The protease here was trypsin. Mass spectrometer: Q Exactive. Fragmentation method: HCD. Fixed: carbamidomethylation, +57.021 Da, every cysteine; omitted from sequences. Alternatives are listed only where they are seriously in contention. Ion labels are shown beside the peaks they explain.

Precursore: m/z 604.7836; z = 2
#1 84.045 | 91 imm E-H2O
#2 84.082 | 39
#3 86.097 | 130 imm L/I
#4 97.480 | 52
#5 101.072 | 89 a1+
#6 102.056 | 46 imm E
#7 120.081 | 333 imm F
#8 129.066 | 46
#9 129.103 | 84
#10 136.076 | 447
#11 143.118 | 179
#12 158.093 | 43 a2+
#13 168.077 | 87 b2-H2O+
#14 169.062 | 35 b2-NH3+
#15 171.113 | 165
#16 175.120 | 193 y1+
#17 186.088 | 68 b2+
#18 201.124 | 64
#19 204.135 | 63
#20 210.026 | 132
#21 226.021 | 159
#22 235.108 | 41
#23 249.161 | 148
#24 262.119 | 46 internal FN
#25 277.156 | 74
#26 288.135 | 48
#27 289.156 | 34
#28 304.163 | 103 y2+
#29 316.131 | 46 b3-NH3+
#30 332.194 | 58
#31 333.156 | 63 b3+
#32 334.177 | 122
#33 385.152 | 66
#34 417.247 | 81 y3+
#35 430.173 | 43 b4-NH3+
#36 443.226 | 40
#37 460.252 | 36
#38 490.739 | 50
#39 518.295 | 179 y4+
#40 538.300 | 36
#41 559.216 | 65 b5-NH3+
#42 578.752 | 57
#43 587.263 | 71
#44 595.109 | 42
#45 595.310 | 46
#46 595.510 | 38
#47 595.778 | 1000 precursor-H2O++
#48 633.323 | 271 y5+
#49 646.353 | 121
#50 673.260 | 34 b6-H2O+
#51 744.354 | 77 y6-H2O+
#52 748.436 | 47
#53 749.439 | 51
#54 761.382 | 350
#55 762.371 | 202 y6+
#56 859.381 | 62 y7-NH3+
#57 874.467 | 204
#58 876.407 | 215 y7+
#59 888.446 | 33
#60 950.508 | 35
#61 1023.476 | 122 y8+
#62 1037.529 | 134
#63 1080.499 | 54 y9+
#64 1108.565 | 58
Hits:
1. QGFNEDTLER [near certain]
Mods: none
Precursor mass error: +4.7 ppm
Share of listed intensity explained: 52%
Neutral mass: 1207.553 Da
Residues the ladder does not order: none